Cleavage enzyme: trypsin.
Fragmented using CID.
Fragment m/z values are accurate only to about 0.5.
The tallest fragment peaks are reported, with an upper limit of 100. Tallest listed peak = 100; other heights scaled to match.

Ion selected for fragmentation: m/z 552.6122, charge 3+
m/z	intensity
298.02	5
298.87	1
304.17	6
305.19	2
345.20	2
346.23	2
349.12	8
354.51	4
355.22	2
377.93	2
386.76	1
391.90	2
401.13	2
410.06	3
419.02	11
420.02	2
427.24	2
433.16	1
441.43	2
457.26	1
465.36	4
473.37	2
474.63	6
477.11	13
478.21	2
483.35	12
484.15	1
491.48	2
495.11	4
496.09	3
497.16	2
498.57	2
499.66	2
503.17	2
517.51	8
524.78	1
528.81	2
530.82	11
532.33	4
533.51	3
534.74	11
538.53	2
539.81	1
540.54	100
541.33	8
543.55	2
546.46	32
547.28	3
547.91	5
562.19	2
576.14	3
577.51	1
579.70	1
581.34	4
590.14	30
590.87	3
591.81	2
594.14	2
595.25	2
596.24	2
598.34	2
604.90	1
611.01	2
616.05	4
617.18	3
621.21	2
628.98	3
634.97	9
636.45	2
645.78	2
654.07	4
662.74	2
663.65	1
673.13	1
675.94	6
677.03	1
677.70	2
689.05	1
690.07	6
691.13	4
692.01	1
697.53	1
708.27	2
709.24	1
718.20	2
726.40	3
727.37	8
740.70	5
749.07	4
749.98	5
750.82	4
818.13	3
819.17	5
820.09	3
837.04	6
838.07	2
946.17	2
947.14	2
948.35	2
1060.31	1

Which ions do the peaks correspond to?
349.12 (y3), 419.02 (y7++), 477.11 (y4), 478.21 (y4 13C), 483.35 (y8++ or b7++), 540.54 (b8++), 546.46 (prec-H2O+++), 576.14 (y5), 590.14 (b4 or b9++), 690.07 (y6)

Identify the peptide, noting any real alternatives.
(+229.16)-TTASTQM(+15.99)NVQSSR, probability 0.99

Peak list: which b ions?
b8.

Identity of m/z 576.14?
m/z 576.14 is y5: the last 5 residues (VQSSR), charge 1+.

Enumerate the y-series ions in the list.
y3, y4, y5, y6 and y7.

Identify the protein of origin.
Kinesin-like protein KIF21A (Kif21a, Q9QXL2), residues 213 to 225 (shared; other genes: 1).